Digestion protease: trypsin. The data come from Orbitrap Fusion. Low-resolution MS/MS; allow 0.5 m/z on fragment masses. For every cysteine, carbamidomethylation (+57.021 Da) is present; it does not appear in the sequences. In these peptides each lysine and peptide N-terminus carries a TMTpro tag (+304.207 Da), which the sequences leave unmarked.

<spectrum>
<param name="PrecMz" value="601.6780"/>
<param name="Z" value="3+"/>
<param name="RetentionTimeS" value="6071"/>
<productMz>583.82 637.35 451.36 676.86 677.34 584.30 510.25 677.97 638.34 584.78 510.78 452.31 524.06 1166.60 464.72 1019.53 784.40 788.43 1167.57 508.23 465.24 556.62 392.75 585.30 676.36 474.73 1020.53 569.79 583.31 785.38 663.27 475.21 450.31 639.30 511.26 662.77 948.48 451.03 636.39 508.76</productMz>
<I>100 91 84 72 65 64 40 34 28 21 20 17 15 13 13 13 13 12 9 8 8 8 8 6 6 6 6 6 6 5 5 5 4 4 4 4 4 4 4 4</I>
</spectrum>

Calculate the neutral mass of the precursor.
Computed: 1802.012 Da. Method: (m/z − 1.00728) × 3.

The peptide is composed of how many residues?
The peptide is 9 residues long.

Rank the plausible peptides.
QELICAFWK
ID confidence: near certain, 99%
Other contenders: n/a

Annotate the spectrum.
583.82 (b7++), 637.35 (y2+), 451.36 (y1+), 676.86 (b8++), 510.25 (b6++), 638.34 (y2+ M+1), 452.31 (y1+ M+1), 1166.60 (b7+), 1019.53 (b6+), 784.40 (y3+), 788.43 (b4+), 1167.57 (b7+ M+1), 508.23 (y5++), 392.75 (y3++), 474.73 (b5++), 1020.53 (b6+ M+1), 785.38 (y3+ M+1), 948.48 (b5+)

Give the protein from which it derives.
Adhesion G protein-coupled receptor E5 (ADGRE5, A0A5F8AM25), residues 678 to 686; it is shared, with other genes numbering 2.